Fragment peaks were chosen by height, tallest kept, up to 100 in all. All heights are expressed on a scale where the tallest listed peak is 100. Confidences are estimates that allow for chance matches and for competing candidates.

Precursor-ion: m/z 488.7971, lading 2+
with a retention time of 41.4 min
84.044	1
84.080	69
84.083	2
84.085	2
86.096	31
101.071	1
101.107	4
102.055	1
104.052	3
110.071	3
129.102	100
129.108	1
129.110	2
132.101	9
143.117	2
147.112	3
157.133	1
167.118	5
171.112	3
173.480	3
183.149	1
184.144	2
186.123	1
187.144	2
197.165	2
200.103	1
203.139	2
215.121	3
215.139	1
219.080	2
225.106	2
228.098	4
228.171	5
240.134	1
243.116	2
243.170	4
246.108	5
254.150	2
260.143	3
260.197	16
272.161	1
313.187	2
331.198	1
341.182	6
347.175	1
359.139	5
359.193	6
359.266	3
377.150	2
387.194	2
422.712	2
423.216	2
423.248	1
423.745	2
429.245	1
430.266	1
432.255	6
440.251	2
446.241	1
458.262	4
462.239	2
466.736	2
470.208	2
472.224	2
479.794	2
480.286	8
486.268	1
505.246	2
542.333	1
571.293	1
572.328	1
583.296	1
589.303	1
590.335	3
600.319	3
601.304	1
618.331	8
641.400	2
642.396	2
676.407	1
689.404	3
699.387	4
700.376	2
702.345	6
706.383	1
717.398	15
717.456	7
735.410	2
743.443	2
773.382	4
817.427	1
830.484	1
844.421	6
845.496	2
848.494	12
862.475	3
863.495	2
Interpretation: KMSGTIVKI, probability 0.99
Modified residues: none
Formula: C43H81N11O12S
Theoretical neutral mass: 975.5787 Da
Explained intensity: 51%
Bond coverage: 7 of 8
Measured neutral mass: 975.580 Da
Residues whose order the peaks leave open: G4-T5
Peak annotations:
m/z 84.080: imm(K-NH3)
m/z 86.096: imm(L/I)
m/z 101.107: a1
m/z 104.052: imm(M)
m/z 132.101: y1
m/z 228.098: int SGT-H2O
m/z 243.116: b2-NH3
m/z 243.170: y2-NH3
m/z 246.108: int SGT
m/z 254.150: int GTI-H2O
m/z 260.143: b2
m/z 260.197: y2
m/z 272.161: int GTI
m/z 347.175: b3
m/z 359.193: int SGTI
m/z 359.266: y3
m/z 377.150: int MSGT
m/z 423.248: b8 2+
m/z 479.794: prec-H2O 2+
m/z 480.286: prec-NH3 2+
m/z 505.246: b5
m/z 590.335: a6
m/z 600.319: b6-H2O
m/z 601.304: b6-NH3
m/z 618.331: b6
m/z 689.404: a7
m/z 699.387: b7-H2O
m/z 700.376: b7-NH3
m/z 717.398: b7
m/z 717.456: y7
m/z 830.484: y8-H2O
m/z 845.496: b8
m/z 848.494: y8

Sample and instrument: The origin of the sample is Homo sapiens. Recorded for this sample: run type: fraction series; strain: SK-N-MC expressing HLA-A*02:01; material: cells; health: Ewing sarcoma; treatment: interferon gamma; dose: 100 IU/mL; time: 24 h; extract: HLA class I peptides (bb7.2 immunoprecipitation); fraction: 8. No digest: the peptides were measured without adding a protease. Instrument and fragmentation method: Orbitrap Fusion, HCD.